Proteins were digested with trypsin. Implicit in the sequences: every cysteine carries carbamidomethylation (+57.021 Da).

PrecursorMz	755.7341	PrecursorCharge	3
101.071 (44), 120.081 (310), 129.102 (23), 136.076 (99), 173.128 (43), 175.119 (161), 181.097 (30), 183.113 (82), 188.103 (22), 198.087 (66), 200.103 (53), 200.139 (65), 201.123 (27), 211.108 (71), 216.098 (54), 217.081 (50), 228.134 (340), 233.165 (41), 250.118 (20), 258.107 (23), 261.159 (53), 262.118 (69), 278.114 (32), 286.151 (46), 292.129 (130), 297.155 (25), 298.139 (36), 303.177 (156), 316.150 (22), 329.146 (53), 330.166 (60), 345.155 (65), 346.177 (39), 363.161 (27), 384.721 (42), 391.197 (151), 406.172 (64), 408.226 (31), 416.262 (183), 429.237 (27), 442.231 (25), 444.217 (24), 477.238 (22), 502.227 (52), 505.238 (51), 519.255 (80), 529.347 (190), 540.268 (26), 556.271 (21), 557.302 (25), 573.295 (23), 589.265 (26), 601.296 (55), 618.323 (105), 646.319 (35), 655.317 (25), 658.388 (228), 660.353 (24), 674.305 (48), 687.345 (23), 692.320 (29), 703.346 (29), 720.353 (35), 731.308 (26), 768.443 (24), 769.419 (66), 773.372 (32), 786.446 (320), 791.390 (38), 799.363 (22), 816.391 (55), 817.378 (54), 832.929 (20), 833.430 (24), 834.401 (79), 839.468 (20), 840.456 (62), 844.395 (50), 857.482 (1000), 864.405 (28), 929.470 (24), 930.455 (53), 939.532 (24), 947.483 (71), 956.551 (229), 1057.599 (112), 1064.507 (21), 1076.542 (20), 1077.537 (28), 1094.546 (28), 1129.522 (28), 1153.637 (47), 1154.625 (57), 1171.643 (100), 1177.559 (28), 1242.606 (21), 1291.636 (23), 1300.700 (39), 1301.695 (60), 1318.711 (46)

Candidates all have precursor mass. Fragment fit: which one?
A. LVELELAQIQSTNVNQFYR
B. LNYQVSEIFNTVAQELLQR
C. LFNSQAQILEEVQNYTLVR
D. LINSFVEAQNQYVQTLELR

B (LNYQVSEIFNTVAQELLQR). Ion matches (b and y): 3 for A, 18 for B, 3 for C and 2 for D.

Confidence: confident
Assigned peaks:
| m/z | ion |
|---|---|
| 101.07 | immonium Q |
| 120.08 | immonium F |
| 136.08 | immonium Y |
| 173.13 | TV-CO internal |
| 175.12 | y1 |
| 183.11 | TV-H2O internal |
| 188.10 | NT-CO internal |
| 198.09 | NT-H2O internal |
| 200.10 | AQ internal |
| 200.14 | a2 |
| 201.12 | TV internal |
| 211.11 | b2-NH3 |
| 216.10 | NT internal |
| 217.08 | SE internal |
| 228.13 | b2 |
| 233.17 | IF-CO internal |
| 250.12 | NY-CO internal |
| 258.11 | QE internal |
| 261.16 | IF internal |
| 262.12 | FN internal |
| 278.11 | NY internal |
| 286.15 | y2-NH3 |
| 292.13 | YQ internal |
| 298.14 | VSE-H2O internal |
| 303.18 | y2 |
| 316.15 | VSE internal |
| 329.15 | AQE internal |
| 330.17 | SEI internal |
| 384.72 | y6-H2O²⁺ |
| 391.20 | b3 |
| 406.17 | NYQ internal |
| 416.26 | y3 |
| 429.24 | VSEI internal |
| 442.23 | AQEL internal |
| 477.24 | SEIF internal |
| 502.23 | b4-NH3 |
| 505.24 | NYQV internal |
| 519.26 | b4 |
| 529.35 | y4 |
| 601.30 | b5-NH3 |
| 618.32 | b5 |
| 658.39 | y5 |
| 687.35 | b6-H2O |
| 768.44 | y6-H2O |
| 769.42 | y6-NH3 |
| 786.45 | y6 |
| 816.39 | b7-H2O |
| 817.38 | b7-NH3 |
| 834.40 | b7 |
| 839.47 | y7-H2O |
| 840.46 | y7-NH3 |
| 857.48 | y7 |
| 929.47 | b8-H2O |
| 930.46 | b8-NH3 |
| 939.53 | y8-NH3 |
| 947.48 | b8 |
| 956.55 | y8 |
| 1057.60 | y9 |
| 1094.55 | b9 |
| 1153.64 | y10-H2O |
| 1154.63 | y10-NH3 |
| 1171.64 | y10 |
| 1291.64 | b11-H2O |
| 1300.70 | y11-H2O |
| 1301.70 | y11-NH3 |
| 1318.71 | y11 |